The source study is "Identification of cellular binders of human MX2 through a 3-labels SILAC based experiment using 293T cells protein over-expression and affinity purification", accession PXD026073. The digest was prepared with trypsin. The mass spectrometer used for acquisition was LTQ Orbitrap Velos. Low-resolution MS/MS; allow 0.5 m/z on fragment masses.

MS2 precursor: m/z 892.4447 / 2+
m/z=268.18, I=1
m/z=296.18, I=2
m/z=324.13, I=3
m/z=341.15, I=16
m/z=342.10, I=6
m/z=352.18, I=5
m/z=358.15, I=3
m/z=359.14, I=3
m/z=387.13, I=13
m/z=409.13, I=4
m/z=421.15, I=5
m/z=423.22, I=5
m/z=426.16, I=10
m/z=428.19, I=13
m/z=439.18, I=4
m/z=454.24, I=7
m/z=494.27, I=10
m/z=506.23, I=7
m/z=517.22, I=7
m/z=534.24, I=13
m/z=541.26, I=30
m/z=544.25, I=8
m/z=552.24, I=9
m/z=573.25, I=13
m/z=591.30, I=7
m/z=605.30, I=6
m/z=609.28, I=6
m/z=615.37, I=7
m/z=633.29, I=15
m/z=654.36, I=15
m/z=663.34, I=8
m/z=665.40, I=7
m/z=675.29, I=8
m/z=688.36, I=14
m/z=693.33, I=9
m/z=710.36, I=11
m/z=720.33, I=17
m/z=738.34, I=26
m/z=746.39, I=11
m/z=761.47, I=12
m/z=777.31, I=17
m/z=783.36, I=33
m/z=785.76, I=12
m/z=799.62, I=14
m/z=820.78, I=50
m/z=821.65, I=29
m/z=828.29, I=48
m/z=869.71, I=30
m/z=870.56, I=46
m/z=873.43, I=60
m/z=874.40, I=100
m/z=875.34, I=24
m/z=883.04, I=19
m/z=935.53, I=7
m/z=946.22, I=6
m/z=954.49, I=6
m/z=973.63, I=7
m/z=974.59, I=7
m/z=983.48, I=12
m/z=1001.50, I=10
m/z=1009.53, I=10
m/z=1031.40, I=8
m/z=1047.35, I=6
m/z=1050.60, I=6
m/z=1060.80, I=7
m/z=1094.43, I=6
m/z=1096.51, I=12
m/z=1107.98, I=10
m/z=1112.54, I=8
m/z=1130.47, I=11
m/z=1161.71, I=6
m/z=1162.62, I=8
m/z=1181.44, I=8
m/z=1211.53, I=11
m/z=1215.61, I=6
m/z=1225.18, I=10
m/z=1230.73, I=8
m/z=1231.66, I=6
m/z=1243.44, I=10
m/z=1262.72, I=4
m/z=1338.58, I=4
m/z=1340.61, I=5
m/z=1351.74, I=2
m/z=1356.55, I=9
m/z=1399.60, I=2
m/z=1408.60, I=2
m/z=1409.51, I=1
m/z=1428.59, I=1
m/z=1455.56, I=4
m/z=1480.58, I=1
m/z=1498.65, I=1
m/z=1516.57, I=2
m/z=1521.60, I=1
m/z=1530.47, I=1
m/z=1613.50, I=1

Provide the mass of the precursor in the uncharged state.
1782.875 Da = 2 × (m/z − 1.00728).

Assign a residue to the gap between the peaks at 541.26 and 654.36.
With a residue mass of 113.08, leucine or isoleucine (L/I) matches the gap of 113.10.

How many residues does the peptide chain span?
Length: 16 residues.

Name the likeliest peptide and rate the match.
GLGTDEDSLIEIIC[+57.0215]SR[+6.0201]
Posterior probability: 99%

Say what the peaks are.
268.18: y2; 428.19: y3; 541.26: y4; 654.36: y5; 783.36: y6; 1009.53: y8; 1096.51: y9; 1211.53: y10; 1340.61: y11; 1455.56: y12; 573.25: b6; 688.36: b7; 1001.50: b10; 1130.47: b11; 1356.55: b13; 426.16: b5-18; 983.48: b10-18; 1112.54: b11-18; 1338.58: b13-18; 1498.65: b14-18; 1215.61: a12

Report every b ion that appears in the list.
b6, b7, b10, b11 and b13.

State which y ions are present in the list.
y2, y3, y4, y5, y6, y8, y9, y10, y11 and y12.

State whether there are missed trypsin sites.
None.

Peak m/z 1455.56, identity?
At m/z 1455.56: y12, corresponding to the last 12 residues (DEDSLIEIICSR), charge 1+.